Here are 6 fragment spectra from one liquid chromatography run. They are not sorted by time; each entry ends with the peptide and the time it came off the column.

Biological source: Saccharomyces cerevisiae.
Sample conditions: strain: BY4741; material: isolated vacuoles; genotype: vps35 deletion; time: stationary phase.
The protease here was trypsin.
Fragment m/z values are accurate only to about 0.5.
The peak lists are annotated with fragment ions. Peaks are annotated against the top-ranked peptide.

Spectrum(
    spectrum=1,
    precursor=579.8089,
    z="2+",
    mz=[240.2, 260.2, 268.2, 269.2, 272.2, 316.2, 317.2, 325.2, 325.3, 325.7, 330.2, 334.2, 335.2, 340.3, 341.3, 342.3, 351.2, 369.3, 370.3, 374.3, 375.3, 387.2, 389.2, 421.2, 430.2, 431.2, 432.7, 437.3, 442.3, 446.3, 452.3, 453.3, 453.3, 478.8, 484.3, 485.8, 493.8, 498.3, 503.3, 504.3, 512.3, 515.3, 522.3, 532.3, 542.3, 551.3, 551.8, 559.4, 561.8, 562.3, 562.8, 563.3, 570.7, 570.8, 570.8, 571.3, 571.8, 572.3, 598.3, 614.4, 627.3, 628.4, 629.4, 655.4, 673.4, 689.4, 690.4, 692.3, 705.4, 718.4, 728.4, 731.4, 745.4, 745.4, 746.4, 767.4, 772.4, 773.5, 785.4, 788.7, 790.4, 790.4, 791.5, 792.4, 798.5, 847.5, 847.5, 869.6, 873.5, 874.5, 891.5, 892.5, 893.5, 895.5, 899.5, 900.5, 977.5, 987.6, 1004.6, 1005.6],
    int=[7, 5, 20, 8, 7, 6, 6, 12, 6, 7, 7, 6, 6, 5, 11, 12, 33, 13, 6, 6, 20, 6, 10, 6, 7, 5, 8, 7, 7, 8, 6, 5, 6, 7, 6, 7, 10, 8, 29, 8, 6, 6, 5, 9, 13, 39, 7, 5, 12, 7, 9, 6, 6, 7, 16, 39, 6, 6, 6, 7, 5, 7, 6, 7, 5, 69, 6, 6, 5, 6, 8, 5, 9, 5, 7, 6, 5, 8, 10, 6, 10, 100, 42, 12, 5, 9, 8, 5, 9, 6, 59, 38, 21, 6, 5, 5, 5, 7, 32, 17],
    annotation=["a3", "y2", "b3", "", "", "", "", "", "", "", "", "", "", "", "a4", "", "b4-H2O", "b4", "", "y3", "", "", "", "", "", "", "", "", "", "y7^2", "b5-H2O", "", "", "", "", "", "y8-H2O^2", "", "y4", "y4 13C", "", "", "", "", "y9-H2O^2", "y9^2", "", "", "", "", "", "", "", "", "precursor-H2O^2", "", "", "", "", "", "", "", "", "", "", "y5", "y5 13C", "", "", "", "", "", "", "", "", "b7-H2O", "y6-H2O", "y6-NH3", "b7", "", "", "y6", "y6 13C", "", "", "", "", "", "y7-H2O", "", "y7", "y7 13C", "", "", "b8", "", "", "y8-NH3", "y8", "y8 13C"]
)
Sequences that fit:
1) GPLTTWENLK: very high
RT (min): 17.4

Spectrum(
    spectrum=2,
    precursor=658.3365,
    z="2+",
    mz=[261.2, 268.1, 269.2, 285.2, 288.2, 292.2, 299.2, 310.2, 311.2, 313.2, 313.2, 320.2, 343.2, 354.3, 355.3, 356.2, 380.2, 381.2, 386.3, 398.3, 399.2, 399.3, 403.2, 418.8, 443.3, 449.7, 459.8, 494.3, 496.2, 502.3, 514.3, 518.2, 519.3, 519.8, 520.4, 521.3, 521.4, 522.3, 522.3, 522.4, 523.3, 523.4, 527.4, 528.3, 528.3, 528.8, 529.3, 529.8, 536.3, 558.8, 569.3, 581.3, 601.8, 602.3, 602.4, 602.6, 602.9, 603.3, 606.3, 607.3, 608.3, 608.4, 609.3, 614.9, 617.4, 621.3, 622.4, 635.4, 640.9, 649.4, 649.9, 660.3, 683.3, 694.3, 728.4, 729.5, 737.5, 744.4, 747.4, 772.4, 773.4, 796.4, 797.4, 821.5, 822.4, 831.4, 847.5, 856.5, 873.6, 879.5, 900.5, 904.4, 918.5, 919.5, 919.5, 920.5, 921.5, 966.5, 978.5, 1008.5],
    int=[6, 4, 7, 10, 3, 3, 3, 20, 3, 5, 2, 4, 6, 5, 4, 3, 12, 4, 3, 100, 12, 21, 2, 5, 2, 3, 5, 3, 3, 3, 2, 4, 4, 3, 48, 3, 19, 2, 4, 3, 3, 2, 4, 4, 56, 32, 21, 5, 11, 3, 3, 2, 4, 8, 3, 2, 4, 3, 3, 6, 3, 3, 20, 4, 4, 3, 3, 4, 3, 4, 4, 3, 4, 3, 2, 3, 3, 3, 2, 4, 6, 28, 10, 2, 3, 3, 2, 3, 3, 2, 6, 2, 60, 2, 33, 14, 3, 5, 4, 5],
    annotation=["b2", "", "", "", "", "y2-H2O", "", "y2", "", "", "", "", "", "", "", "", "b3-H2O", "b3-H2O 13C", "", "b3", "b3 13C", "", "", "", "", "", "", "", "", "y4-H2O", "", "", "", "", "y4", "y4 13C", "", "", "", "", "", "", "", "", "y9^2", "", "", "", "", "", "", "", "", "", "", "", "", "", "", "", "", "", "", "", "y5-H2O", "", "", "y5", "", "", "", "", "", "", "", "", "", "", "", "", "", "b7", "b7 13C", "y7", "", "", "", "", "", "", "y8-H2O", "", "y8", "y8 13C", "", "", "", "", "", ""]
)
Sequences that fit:
1) IFHPADDPLYK: very high
RT (min): 13.6

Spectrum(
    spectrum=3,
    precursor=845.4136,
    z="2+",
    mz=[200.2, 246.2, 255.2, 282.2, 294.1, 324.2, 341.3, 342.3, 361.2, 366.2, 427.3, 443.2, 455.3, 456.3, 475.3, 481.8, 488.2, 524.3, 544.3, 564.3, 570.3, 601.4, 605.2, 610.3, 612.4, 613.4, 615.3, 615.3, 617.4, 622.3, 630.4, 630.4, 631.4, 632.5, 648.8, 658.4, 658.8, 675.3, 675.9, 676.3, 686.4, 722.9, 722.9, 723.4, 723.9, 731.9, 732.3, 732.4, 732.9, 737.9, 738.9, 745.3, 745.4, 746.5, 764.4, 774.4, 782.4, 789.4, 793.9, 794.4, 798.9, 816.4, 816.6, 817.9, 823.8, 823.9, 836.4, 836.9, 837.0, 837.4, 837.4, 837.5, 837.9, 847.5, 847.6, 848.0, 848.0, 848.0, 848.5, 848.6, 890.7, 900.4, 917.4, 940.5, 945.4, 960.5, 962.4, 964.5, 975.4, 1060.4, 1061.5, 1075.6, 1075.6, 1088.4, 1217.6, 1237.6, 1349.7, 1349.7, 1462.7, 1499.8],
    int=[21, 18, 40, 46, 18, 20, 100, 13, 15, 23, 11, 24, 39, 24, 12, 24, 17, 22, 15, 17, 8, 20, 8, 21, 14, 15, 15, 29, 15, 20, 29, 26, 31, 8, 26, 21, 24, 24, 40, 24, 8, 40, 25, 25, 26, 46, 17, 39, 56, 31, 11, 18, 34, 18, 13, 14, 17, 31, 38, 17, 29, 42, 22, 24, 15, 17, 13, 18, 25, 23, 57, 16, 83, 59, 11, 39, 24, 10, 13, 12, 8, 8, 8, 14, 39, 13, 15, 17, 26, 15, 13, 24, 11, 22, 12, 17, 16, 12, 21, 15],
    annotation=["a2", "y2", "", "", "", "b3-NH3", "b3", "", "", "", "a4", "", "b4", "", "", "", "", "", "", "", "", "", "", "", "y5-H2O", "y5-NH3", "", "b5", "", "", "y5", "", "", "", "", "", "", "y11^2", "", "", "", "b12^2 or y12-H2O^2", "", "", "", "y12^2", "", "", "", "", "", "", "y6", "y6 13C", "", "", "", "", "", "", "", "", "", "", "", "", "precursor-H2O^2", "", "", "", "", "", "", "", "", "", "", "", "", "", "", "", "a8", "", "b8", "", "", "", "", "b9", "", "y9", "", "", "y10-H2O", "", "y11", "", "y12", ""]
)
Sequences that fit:
1) NLINC[Carbamidomethyl]TNDDRVEVK: very high
RT (min): 11.7

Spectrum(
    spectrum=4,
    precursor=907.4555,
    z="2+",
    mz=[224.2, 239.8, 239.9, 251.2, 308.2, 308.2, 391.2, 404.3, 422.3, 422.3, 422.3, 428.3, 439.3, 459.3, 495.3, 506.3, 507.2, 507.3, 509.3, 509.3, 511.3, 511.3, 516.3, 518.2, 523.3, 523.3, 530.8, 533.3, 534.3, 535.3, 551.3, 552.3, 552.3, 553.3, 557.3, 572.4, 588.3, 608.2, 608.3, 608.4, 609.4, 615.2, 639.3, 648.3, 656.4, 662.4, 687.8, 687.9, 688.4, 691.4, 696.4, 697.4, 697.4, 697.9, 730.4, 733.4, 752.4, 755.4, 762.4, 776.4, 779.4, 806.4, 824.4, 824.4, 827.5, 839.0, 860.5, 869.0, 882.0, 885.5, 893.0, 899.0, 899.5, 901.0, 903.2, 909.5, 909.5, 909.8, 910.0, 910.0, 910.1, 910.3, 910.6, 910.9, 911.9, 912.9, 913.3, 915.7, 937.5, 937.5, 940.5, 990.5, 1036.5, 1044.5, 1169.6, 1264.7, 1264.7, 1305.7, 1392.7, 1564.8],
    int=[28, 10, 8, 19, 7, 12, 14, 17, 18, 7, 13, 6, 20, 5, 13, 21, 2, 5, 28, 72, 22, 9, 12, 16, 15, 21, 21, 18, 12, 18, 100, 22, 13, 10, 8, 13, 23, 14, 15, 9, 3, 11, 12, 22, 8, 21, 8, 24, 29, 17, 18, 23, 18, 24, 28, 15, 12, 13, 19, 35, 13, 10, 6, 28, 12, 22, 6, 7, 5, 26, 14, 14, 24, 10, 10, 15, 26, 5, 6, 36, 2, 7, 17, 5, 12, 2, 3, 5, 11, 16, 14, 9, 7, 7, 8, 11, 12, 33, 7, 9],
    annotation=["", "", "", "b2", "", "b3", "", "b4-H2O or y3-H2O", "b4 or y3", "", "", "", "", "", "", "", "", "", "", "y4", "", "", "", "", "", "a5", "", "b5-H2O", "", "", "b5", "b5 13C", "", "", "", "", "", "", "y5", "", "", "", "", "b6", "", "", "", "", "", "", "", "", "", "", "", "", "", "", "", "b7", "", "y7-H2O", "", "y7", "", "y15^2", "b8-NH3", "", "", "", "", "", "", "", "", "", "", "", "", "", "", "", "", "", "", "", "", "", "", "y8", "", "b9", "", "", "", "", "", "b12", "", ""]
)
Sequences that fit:
1) HLGNEPQTLSEVSFQK: very high
RT (min): 14.1

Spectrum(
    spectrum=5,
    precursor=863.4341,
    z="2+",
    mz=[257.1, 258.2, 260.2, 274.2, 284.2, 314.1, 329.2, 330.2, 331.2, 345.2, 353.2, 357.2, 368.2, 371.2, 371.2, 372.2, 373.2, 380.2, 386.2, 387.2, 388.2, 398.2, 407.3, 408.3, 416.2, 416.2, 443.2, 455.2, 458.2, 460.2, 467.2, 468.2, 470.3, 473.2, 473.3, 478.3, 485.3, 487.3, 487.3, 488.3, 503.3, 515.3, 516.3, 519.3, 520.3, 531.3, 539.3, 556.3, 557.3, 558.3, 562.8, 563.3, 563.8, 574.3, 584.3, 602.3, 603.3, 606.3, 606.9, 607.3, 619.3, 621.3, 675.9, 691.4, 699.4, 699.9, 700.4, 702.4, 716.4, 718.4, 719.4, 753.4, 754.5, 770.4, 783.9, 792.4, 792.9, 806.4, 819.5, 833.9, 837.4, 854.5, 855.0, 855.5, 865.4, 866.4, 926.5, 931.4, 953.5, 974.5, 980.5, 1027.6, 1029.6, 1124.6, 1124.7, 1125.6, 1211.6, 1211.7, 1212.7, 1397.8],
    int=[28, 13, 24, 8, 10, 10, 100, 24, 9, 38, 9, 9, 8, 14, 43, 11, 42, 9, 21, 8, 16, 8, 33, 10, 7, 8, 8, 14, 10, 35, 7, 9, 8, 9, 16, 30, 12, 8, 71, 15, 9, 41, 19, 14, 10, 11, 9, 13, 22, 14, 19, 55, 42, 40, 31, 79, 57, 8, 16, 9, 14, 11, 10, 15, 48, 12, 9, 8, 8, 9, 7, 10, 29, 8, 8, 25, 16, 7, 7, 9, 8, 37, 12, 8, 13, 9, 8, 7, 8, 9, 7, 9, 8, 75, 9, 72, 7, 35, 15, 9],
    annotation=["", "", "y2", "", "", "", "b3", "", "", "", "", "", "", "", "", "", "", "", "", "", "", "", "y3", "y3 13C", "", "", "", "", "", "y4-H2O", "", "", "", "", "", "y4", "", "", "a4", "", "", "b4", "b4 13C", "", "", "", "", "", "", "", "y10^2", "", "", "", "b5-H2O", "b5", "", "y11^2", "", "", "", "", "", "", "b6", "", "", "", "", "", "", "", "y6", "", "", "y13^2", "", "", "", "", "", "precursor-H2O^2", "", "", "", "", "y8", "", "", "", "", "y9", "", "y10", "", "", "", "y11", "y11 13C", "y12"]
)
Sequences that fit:
1) AAWWSPTGDYLAFLK: very high
RT (min): 26.0

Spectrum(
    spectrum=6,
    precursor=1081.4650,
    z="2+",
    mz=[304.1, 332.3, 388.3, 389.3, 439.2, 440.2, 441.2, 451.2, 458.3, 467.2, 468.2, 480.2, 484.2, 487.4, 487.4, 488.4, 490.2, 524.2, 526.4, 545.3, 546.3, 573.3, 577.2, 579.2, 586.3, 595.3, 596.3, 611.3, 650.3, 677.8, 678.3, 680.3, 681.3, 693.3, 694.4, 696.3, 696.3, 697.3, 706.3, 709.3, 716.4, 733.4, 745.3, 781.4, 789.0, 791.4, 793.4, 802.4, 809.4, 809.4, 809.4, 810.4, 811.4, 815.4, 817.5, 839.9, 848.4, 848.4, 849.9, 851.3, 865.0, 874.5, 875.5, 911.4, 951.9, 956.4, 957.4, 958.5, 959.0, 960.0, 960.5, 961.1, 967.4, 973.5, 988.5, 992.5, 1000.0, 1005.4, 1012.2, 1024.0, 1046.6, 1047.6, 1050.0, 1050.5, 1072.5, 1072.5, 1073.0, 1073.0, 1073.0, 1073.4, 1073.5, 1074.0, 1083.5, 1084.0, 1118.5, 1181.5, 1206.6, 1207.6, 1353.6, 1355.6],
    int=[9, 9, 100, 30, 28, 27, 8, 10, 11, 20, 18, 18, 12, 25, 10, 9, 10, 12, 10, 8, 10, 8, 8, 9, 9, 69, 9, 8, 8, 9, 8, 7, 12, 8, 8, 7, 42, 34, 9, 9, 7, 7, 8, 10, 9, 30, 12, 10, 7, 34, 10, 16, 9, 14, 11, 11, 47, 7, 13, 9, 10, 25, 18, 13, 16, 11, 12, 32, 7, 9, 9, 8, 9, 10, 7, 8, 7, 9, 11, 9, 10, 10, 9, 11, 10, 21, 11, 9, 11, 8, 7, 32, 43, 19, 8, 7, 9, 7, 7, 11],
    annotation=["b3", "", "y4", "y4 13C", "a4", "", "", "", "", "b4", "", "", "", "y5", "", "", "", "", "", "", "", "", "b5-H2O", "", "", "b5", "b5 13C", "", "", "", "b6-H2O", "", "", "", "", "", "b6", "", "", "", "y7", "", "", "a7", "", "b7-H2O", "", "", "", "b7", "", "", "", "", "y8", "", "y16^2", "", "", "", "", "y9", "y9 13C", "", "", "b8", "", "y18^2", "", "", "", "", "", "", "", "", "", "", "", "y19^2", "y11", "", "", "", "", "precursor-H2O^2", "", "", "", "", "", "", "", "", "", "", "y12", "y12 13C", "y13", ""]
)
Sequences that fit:
1) DMGYQTLM[Oxidation]C[Carbamidomethyl]GDGTNDVGALK: very high
RT (min): 15.4